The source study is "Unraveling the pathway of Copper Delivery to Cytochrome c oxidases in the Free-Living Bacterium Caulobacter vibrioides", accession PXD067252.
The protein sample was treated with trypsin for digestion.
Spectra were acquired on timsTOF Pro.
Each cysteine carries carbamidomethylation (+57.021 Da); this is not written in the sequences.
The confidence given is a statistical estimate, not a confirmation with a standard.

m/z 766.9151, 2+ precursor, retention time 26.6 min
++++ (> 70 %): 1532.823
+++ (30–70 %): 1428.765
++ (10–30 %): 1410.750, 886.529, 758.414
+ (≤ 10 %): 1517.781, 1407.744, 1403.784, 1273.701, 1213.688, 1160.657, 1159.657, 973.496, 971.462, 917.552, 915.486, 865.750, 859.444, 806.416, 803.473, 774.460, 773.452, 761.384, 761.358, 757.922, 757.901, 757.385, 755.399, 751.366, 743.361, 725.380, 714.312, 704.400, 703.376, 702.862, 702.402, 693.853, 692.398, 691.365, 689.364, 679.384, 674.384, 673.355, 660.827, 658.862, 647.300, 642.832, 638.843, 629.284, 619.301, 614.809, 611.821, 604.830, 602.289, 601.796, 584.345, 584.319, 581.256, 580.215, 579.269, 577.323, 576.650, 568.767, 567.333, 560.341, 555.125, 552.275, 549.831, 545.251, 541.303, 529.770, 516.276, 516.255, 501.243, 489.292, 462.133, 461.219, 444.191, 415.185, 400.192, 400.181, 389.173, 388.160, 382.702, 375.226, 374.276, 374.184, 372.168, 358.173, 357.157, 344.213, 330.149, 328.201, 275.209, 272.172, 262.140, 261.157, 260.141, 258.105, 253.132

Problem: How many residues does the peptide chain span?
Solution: 13 residues long.

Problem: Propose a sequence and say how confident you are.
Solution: {"MKNSWLVNADVKK": 0.99}

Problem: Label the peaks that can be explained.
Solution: 260.141: b2 | 275.209: y2 | 357.157: b3-NH3 | 374.184: b3 | 374.276: y3 | 388.160: int(NSW) | 400.181: int(VNAD) | 444.191: b4-NH3 | 461.219: b4 | 501.243: int(NSWL) | 516.255: int(KNSW) | 560.341: y5 | 619.301: a5 | 629.284: b5-H2O | 647.300: b5 | 674.384: y6 | 692.398: y12-H2O²⁺ | 693.853: b12²⁺ | 743.361: b6-NH3 | 757.901: parent-H2O²⁺ | 758.414: parent-NH3²⁺ | 773.452: y7 | 859.444: b7 | 886.529: y8 | 973.496: b8 | 1159.657: y10 | 1273.701: y11 | 1532.823: parent